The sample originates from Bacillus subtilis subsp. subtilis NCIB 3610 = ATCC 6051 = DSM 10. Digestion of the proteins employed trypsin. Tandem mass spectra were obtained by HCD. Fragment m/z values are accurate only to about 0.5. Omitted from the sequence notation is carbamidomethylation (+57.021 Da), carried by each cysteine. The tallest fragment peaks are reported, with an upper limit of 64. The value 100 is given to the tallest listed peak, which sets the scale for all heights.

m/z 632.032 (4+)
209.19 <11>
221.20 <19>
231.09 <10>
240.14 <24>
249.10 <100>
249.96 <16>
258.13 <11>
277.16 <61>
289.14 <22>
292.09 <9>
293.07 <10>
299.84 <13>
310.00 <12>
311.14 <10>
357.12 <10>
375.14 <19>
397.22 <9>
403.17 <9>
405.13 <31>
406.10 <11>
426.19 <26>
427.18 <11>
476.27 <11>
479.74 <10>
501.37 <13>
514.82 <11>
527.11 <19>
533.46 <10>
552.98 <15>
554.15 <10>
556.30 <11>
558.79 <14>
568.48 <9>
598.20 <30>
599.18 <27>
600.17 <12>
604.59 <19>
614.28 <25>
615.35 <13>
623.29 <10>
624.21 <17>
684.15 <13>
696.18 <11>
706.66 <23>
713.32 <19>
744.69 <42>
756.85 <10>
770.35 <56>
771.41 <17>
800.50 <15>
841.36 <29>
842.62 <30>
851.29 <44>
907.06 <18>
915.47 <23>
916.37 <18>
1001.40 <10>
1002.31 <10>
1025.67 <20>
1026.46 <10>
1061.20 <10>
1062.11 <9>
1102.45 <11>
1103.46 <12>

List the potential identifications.
FEQAGYETSTHATTCAGDATHAAK
Chance of being right: 99%
Lower-ranked matches: none

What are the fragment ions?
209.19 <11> [?]
221.20 <19> [?]
231.09 <10> [?]
240.14 <24> [?]
249.10 <100> [a2]
249.96 <16> [?]
258.13 <11> [?]
277.16 <61> [b2]
289.14 <22> [y3]
292.09 <9> [?]
293.07 <10> [?]
299.84 <13> [y6^2]
310.00 <12> [?]
311.14 <10> [?]
357.12 <10> [y7^2]
375.14 <19> [?]
397.22 <9> [?]
403.17 <9> [?]
405.13 <31> [b3]
406.10 <11> [b3+i]
426.19 <26> [y4]
427.18 <11> [?]
476.27 <11> [b4]
479.74 <10> [?]
501.37 <13> [y10^2]
514.82 <11> [?]
527.11 <19> [y5]
533.46 <10> [?]
552.98 <15> [?]
554.15 <10> [?]
556.30 <11> [?]
558.79 <14> [?]
568.48 <9> [?]
598.20 <30> [y6]
599.18 <27> [?]
600.17 <12> [?]
604.59 <19> [?]
614.28 <25> [?]
615.35 <13> [?]
623.29 <10> [?]
624.21 <17> [?]
684.15 <13> [?]
696.18 <11> [b6]
706.66 <23> [?]
713.32 <19> [y7]
744.69 <42> [?]
756.85 <10> [y15^2]
770.35 <56> [y8]
771.41 <17> [y8+i]
800.50 <15> [y16^2]
841.36 <29> [y9]
842.62 <30> [?]
851.29 <44> [y17^2]
907.06 <18> [?]
915.47 <23> [y18^2]
916.37 <18> [?]
1001.40 <10> [y10]
1002.31 <10> [?]
1025.67 <20> [y20^2]
1026.46 <10> [?]
1061.20 <10> [y21^2]
1062.11 <9> [?]
1102.45 <11> [y11]
1103.46 <12> [?]

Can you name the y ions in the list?
y3, y4, y5, y6, y7, y8, y9, y10, y11, y15, y16, y17, y18, y20 and y21.

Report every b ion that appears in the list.
b2, b3, b4 and b6.

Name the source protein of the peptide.
Diacylglycerol kinase (dagK, O31502), residues 28 to 51.